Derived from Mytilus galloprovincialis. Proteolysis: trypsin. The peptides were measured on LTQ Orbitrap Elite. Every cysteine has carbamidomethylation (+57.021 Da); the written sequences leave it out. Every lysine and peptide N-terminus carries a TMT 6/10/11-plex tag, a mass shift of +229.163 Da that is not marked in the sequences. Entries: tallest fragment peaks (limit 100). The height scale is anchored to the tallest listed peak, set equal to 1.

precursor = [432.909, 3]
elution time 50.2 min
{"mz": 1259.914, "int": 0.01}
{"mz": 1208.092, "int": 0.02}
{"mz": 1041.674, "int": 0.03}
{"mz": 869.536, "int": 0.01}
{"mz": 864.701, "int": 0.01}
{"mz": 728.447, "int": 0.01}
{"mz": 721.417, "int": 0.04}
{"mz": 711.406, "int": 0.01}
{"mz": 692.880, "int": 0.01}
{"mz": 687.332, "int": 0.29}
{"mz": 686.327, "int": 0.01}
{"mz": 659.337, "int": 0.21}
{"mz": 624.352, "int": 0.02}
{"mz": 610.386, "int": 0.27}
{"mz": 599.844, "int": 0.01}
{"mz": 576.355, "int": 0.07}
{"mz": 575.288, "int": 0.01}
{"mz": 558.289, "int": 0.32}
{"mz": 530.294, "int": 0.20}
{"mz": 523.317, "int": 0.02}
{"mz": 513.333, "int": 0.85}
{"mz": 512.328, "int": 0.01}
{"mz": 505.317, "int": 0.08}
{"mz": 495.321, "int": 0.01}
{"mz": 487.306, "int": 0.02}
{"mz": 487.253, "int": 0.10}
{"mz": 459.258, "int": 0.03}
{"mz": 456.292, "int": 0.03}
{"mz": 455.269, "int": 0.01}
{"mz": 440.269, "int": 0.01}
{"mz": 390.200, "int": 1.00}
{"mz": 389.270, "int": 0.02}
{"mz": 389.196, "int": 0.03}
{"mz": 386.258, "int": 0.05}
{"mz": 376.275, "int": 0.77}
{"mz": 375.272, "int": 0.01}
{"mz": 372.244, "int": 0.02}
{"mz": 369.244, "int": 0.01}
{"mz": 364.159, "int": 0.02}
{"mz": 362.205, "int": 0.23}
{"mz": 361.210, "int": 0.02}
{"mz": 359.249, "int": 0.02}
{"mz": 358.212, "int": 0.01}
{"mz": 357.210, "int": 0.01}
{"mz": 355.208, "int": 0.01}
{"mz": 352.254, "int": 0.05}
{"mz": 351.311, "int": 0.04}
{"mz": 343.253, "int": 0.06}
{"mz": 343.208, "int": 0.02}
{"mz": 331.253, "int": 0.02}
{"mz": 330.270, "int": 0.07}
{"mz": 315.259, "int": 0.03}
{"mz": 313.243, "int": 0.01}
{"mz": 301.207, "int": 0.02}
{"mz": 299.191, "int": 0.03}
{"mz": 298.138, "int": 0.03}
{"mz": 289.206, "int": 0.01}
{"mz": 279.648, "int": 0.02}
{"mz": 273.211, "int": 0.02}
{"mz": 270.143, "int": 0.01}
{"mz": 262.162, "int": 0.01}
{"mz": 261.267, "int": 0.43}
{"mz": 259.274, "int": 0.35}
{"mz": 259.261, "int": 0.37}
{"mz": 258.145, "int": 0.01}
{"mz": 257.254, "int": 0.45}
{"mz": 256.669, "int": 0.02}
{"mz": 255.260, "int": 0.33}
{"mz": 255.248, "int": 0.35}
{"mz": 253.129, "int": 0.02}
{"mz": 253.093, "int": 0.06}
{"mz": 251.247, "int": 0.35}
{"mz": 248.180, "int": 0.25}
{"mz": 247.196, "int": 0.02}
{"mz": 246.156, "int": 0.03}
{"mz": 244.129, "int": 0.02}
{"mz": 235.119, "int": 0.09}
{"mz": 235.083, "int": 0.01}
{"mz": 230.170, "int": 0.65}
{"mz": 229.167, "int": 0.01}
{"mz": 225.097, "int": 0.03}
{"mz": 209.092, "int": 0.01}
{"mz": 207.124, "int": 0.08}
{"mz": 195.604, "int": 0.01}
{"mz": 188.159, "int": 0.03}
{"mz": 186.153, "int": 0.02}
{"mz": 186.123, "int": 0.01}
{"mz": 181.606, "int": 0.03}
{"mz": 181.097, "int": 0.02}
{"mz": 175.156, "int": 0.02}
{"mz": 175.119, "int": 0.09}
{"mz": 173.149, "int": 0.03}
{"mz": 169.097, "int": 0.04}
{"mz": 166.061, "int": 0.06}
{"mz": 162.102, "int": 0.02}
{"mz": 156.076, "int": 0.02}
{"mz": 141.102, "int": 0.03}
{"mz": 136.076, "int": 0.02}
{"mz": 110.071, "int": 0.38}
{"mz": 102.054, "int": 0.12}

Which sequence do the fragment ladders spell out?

The precursor has m/z 432.909 and charge 3+, which gives a neutral mass of 1295.705 Da.

The y-ion series, read from the C-terminus, with a start of 19.018 (water plus a proton):
y1 376.275: +357.257 = K(+229.16)
y2 513.333: +137.058 = H
y3 610.386: +97.053 = P
Last y ion to MH+: 686.33 = a gap, left open

b ions read from the N-terminal end; the starting point is a proton (1.007):
b1 390.200: +389.193 = C(+57.02) with the terminal +229.16
b2 487.253: +97.053 = P
b3 558.289: +71.036 = A
b4 687.332: +129.043 = E
How far from the last b ion to MH+ minus water? 591.37 = a gap, left open

Match: CPAEPHK, calculated mass 1295.706 Da.

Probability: 99%
Interpreted peaks: 102.054 -> imm E; 110.071 -> imm H; 141.102 -> int. PA-CO; 169.097 -> int. PA; 207.124 -> int. PH-CO; 230.170 -> intact tag; 235.119 -> int. PH; 298.138 -> int. PAE; 359.249 -> y1-NH3; 361.210 -> y4-H2O++; 362.205 -> a1; 364.159 -> int. EPH; 376.275 -> y1; 390.200 -> b1; 459.258 -> a2; 487.253 -> b2; 495.321 -> y2-H2O; 513.333 -> y2; 530.294 -> a3; 558.289 -> b3; 610.386 -> y3; 659.337 -> a4; 687.332 -> b4; 721.417 -> y4-H2O